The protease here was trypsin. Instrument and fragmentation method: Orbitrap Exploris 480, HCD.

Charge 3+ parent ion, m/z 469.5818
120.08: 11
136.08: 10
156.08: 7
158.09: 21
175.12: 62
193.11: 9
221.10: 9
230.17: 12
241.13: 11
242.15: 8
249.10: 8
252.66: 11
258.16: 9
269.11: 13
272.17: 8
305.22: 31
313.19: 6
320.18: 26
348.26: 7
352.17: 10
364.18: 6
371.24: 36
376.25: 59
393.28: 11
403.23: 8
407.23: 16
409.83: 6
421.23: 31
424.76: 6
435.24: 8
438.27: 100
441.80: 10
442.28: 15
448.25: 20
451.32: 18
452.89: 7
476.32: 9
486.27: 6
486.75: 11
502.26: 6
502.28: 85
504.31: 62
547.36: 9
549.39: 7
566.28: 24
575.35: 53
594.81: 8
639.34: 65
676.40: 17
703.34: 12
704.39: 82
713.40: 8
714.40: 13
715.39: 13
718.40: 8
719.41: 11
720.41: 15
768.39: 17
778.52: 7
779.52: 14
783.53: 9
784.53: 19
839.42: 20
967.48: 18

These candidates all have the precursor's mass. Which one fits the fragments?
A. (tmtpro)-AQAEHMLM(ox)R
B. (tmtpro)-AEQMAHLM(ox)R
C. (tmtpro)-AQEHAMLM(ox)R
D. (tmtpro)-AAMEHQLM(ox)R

Pick A, (tmtpro)-AQAEHMLM(ox)R.

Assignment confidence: 0.98
Explained peaks: 158.09 is y1-NH3 | 175.12 is y1 | 258.16 is y2-CH4SO | 305.22 is cleaved tag | 320.18 is y5-CH4SO++ | 348.26 is a1 | 352.17 is y5++ | 371.24 is y3-CH4SO | 376.25 is b1 | 421.23 is b5++ | 435.24 is y3 | 448.25 is precursor-CH4SO+++ | 476.32 is a2 | 486.75 is b6++ | 502.28 is y4-CH4SO | 504.31 is b2 | 547.36 is a3 | 566.28 is y4 | 575.35 is b3 | 639.34 is y5-CH4SO | 676.40 is a4 | 703.34 is y5 | 704.39 is b4 | 768.39 is y6-CH4SO | 839.42 is y7-CH4SO | 967.48 is y8-CH4SO